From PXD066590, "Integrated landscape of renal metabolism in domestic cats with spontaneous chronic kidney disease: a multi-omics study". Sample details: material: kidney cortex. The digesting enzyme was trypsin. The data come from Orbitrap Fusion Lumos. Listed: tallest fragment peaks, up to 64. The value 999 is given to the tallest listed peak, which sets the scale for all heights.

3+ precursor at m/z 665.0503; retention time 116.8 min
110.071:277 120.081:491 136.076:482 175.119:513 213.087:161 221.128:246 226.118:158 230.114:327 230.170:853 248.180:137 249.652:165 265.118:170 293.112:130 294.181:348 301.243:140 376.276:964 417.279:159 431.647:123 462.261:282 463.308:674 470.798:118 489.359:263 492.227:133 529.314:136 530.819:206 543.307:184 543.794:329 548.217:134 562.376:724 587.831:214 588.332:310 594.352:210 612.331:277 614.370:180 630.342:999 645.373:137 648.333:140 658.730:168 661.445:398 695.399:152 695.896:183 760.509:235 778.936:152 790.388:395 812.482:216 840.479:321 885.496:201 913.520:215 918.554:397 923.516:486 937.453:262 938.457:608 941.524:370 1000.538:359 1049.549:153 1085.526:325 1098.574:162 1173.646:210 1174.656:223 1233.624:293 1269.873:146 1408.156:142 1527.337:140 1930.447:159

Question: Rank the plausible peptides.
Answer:
1. [TMT6plex]-GNAASPLTYEVVVSK[TMT6plex]: very high

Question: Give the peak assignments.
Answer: y1 = 376.28 | y2 = 463.31 | y3 = 562.38 | y4 = 661.45 | y5 = 760.51 | b4 = 543.31 | b5 = 630.34 | b7 = 840.48 | b8 = 941.52 | b10 = 1233.62 | b5-H2O = 612.33 | b8-H2O = 923.52 | a7 = 812.48 | internal AAS = 230.11 | imm(Y) = 136.08 | tag ion = 230.17

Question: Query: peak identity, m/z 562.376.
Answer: m/z 562.376 is identified as y3, representing the last 3 residues (VSK), charge 1+.

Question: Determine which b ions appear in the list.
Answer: b4, b5, b7, b8 and b10.

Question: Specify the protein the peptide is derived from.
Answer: P-type domain-containing protein (MGAM, A0ABI7Z024), residues 172 to 186.